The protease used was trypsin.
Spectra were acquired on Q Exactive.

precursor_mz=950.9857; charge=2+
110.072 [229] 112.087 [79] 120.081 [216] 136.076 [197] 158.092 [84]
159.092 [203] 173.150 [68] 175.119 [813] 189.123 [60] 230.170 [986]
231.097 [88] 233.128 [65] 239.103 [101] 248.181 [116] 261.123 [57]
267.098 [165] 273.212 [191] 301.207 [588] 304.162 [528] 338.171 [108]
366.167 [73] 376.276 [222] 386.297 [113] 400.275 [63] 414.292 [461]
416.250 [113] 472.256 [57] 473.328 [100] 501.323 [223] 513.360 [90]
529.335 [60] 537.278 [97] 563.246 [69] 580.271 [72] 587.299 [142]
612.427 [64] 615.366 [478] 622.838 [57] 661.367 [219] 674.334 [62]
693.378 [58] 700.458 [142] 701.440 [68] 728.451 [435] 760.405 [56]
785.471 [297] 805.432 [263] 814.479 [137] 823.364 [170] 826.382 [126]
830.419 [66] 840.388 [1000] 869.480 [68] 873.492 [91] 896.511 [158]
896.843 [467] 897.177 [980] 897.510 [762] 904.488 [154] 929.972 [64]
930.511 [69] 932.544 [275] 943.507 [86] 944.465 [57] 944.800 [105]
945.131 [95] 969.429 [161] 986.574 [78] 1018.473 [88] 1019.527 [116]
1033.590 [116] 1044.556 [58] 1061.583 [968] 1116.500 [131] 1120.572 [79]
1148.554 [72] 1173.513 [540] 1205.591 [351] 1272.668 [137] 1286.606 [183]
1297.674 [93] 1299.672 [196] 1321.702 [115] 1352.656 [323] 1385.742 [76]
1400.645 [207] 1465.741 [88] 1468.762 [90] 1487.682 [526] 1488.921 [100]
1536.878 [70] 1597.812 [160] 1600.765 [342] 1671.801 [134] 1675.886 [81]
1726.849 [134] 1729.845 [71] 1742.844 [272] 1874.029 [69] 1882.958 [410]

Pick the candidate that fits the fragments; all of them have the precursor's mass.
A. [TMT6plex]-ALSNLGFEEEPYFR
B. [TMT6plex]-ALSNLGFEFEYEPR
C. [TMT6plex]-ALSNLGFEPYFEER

(C)

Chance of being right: 0.99
Fragment assignments:
112.09,immonium R-NH3
120.08,immonium F
136.08,immonium Y
158.09,y1-NH3
175.12,y1
230.17,tag ion
233.13,internal PY-CO
261.12,internal PY
273.21,a1
301.21,b1
304.16,y2
386.30,a2
414.29,b2
473.33,a3
501.32,b3
563.25,y4-NH3
580.27,y4
615.37,b4
700.46,a5
728.45,b5
785.47,b6
823.36,y6-NH3
840.39,y6
932.54,b7
969.43,y7
1033.59,a8
1044.56,b8-NH3
1061.58,b8
1116.50,y8
1173.51,y9
1286.61,y10
1321.70,b10
1400.65,y11
1468.76,b11
1487.68,y12
1597.81,b12
1600.77,y13
1726.85,b13